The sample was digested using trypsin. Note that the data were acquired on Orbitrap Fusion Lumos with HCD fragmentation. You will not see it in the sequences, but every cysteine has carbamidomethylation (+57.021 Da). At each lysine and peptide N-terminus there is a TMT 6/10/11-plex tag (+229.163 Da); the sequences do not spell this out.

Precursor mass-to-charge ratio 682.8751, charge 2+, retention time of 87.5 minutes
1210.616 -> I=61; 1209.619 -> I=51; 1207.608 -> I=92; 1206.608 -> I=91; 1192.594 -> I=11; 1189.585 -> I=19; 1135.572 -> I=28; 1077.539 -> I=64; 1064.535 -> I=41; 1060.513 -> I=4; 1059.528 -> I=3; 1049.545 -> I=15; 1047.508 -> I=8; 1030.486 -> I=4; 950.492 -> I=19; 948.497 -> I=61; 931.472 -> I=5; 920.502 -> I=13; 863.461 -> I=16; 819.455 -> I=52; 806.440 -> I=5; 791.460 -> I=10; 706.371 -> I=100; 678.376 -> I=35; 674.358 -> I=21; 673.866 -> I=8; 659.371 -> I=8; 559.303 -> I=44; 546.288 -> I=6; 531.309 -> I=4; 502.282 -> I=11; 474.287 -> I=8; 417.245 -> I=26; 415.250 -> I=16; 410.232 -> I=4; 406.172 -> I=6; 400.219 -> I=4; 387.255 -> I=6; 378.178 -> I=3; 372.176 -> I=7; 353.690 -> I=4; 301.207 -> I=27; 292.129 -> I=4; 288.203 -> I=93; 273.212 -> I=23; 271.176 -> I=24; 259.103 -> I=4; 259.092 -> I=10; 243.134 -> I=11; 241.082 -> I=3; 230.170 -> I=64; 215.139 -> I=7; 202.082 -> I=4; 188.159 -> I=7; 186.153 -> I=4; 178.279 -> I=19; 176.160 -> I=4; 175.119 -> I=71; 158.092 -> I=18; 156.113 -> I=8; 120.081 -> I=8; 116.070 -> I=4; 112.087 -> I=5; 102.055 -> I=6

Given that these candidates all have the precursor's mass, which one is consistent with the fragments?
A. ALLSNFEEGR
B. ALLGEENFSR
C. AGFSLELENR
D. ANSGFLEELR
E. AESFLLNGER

Option D. Matching b and y ions: 3 for A, 3 for B, 3 for C, 17 for D and 3 for E.

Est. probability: 0.99
Peak assignments: 706.371 b5; 288.203 y2; 175.119 y1; 230.170 intact tag; 1077.539 b8; 948.497 b7; 819.455 b6; 559.303 b4; 1064.535 y9; 678.376 a5; 301.207 b1; 417.245 y3; 271.176 y2-NH3; 273.212 a1; 674.358 prec-NH3++; 950.492 y8; 158.092 y1-NH3; 863.461 y7; 415.250 b2; 1049.545 a8; 920.502 a7; 243.134 int. LE; 502.282 b3; 791.460 a6; 259.092 int. EE; 1047.508 y9-NH3; 474.287 a3; 120.081 immonium F; 659.371 y5; 673.866 prec-H2O++; 372.176 int. LEE; 215.139 int. LE-CO; 387.255 a2; 102.055 immonium E; 546.288 y4; 406.172 int. NSGF; 806.440 y6; 112.087 immonium R-NH3; 931.472 b7-NH3; 400.219 y3-NH3; 531.309 a4; 259.103 int. NSG; 292.129 int. SGF; 202.082 int. NS; 1060.513 b8-NH3; 1059.528 b8-H2O; 241.082 int. EE-H2O